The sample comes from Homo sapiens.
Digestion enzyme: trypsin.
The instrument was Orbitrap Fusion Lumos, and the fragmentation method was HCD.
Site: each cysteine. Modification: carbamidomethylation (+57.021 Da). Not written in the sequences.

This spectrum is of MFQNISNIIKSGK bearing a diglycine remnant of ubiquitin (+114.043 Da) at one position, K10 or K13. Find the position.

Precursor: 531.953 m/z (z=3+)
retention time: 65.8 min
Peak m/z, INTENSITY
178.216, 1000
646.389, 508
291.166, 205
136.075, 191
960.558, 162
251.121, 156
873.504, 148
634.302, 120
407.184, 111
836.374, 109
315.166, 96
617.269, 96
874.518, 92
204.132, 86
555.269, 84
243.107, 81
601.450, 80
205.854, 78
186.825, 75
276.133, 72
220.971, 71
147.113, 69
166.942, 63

It is on K10, making the peptide MFQNISNIIK(+114.04)SGK. It is K10, and not K13, that fits y1 at 147.113, y2 at 204.132 and y3 at 291.166.

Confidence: 99%
Fragment assignments: 646.39 y5; 291.17 y3; 960.56 y8; 251.12 a2; 873.50 y7; 634.30 b5; 315.17 internal NIS; 617.27 b5-NH3; 204.13 y2; 243.11 internal QN; 276.13 internal FQ; 147.11 y1